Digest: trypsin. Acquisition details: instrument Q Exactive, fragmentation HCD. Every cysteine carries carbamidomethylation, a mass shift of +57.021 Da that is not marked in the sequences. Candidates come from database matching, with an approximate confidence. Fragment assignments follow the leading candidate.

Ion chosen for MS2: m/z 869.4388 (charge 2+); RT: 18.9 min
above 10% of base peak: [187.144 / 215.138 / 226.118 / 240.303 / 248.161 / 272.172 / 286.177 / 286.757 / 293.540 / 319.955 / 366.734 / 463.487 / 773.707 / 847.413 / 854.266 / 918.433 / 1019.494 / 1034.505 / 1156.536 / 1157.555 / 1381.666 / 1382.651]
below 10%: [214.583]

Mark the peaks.
y2 = 272.172; y7 = 847.413; y8 = 918.433; y9 = 1019.494; y10 = 1156.536; y12 = 1381.666; b2 = 215.138; b3 = 286.177; a2 = 187.144; int PQ = 226.118

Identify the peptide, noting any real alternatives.
TIAAPQHTASYSHTPR
Assignment confidence: 99%
Alternatives: none found

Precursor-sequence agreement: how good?
The computed m/z is 869.4370; the error is therefore +2.1 ppm.

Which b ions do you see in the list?
b2 and b3.

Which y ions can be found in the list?
y2, y7, y8, y9, y10 and y12.